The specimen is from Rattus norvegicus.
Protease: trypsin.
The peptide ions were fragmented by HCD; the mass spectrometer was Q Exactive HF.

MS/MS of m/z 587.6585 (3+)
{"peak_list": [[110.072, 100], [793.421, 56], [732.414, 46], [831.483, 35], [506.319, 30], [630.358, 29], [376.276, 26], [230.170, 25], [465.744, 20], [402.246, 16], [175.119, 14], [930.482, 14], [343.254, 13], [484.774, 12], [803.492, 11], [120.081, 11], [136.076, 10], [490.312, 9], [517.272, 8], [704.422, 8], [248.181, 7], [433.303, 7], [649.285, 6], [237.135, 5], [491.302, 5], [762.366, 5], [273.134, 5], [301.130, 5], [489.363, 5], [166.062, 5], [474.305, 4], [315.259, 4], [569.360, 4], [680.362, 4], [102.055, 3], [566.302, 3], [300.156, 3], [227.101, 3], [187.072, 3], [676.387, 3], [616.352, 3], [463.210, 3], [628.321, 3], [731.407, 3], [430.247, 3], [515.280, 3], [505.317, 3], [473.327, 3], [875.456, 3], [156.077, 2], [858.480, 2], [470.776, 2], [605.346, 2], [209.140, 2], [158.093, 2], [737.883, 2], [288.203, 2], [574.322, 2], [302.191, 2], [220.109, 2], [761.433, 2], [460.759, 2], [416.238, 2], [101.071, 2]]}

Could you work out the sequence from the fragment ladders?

The neutral mass calculated from the precursor m/z 587.6585 and charge 3+ is 1759.954 Da.

y ladder (C-terminus first), start = water + proton (19.018):
y1 175.119: +156.101 = R
y2 288.203: +113.084 = L/I
y3 402.246: +114.043 = N
y4 517.272: +115.026 = D
y5 630.358: +113.086 = L/I
y6 793.421: +163.063 = Y
y7 930.482: +137.061 = H
Subtract the last y ion from the whole peptide (MH+): 830.48 = a gap that this step does not resolve

The b-ion series, read from the N-terminus, with a start of 1.007 (one proton):
b1 343.254: +342.247 = L/I with the terminal +229.16
b2 506.319: +163.065 = Y
b4 732.414: +226.095 = perhaps E + P (order unknown)
b5 831.483: +99.069 = V

So far the sequence reads (tmt)-LY<226.095>VHYLDNLR, with masses in place of the unread parts. I and L are not distinguished.

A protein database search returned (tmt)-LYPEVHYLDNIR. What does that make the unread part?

Gap 226.095 -> PE (226.095)
Whole peptide: calculated 1759.946 Da, measured 1759.954.

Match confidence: 99%
Peaks accounted for:
H immonium 110.072
y(6) 793.421
b(4) 732.414
b(5) 831.483
b(2) 506.319
y(5) 630.358
cleaved tag 230.170
y(7)²⁺ 465.744
y(3) 402.246
y(1) 175.119
y(7) 930.482
b(1) 343.254
b(6)²⁺ 484.774
a(5) 803.492
Y immonium 136.076
y(4) 517.272
a(4) 704.422
internal VH 237.135
internal HY-CO 273.134
internal HY 301.130
a(1) 315.259
b(9)²⁺ 680.362
E immonium 102.055
b(7)²⁺ 566.302
internal PE 227.101
y(10)²⁺ 628.321
y(8)²⁺ 515.280
internal VH-CO 209.140
y(1)-NH3 158.093
y(2) 288.203